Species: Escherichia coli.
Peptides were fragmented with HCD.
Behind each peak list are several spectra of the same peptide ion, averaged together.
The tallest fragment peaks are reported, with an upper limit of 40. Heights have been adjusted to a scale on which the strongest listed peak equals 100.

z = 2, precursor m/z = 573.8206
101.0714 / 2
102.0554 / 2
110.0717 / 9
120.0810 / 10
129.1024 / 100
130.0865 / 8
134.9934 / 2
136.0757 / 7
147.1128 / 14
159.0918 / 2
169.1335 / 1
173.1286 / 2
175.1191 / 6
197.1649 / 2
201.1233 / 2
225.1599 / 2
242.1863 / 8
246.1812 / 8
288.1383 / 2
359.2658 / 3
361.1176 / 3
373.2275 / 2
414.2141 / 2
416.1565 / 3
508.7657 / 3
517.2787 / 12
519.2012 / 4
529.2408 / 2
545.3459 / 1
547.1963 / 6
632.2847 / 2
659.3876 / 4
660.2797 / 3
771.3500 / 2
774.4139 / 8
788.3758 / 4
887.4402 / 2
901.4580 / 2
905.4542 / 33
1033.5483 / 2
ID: LKMDNWIVK
ID confidence: firm, 99%
Calculated monoisotopic mass: 1145.6267 Da | Protein match: Outer-membrane lipoprotein LolB (lolB, P61320) | Organism: Escherichia coli | Stretches of unproven order: none
Fragment matches:
129.1024: y1-H2O+
130.0865: y1-NH3+
147.1128: y1+
159.0918: immonium W
225.1599: b2-NH3+
242.1863: b2+
246.1812: y2+
359.2658: y3+
361.1176: int(MDN)
373.2275: b3+
414.2141: int(NWI)
416.1565: int(DNW)
508.7657: y8-NH3++
517.2787: y8++
529.2408: int(DNWI)
545.3459: y4+
547.1963: int(MDNW)
659.3876: y5+
771.3500: b6-NH3+
774.4139: y6+
788.3758: b6+
887.4402: y7-H2O+
901.4580: b7+
905.4542: y7+
1033.5483: y8+